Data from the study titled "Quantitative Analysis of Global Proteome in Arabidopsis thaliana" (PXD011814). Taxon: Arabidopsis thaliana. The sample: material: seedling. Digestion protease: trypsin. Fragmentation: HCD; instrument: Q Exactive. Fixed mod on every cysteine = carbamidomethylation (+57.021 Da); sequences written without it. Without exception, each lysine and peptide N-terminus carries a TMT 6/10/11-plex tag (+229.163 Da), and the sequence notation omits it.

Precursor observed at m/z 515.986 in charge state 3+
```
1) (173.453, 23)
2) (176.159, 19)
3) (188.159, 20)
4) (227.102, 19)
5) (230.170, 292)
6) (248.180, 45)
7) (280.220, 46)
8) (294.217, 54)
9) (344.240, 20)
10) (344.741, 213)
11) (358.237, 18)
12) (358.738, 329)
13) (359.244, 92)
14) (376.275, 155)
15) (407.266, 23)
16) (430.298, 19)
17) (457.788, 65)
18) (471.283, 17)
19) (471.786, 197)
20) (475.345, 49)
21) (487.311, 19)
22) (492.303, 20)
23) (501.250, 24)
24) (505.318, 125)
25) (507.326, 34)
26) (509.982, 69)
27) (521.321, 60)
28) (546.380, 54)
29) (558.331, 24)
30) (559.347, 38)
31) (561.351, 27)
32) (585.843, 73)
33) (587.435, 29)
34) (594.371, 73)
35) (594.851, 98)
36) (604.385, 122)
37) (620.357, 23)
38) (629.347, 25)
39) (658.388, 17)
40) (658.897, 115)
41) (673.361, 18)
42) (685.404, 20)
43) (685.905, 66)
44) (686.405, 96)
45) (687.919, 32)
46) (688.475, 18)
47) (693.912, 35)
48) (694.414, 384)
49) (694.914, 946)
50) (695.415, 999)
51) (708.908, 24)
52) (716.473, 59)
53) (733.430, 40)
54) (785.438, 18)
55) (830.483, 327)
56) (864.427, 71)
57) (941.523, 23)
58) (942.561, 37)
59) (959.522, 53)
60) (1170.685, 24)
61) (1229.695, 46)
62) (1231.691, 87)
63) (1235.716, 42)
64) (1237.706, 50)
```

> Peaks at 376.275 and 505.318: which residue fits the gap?
A residue mass of 129.043, that of glutamate (E), matches the observed gap of 129.043.

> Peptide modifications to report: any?
Nope.

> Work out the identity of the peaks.
- intact tag, 230.170
- b1^2, 294.217
- b2^2, 358.738
- y1-NH3, 359.244
- y1, 376.275
- b3^2, 407.266
- b4^2, 471.786
- y2-H2O, 487.311
- y2, 505.318
- precursor-H2O^3, 509.982
- b5^2, 521.321
- b6^2, 585.843
- y3, 604.385
- a2, 688.475
- b2, 716.473
- y4, 733.430
- y5, 830.483
- y6-H2O, 941.523
- b4, 942.561
- y6, 959.522
- b6, 1170.685

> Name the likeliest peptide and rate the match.
KEPEVEK
Estimated confidence: 99%
Next best: nothing close

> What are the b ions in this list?
b1, b2, b3, b4, b5 and b6.

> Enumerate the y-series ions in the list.
y1, y2, y3, y4, y5 and y6.